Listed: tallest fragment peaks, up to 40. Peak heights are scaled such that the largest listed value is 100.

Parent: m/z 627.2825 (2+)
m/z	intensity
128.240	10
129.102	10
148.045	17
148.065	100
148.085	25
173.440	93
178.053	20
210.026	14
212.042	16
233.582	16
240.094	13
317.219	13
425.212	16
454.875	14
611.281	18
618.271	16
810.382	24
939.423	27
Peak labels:
425.212  y3
611.281  y5
810.382  y7
939.423  y8
618.271  precursor-H2O^2
Likeliest peptide: QWEQAGEYSR
Assignment confidence: 90%
Monoisotopic mass: 1252.5473 Da
Precursor mass error: +2.5 ppm
Share of listed intensity explained: 22%
Cleavages seen: 4 of 9
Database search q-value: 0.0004
Protein's organism: Mus musculus
Residues whose order the peaks leave open: Q1-W2, Q4-A5, G6-E7, Y8-R10

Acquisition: Sampled organism(s): Mus musculus. Peptides were produced with trypsin as the protease. The technique used to fragment the peptides was HCD.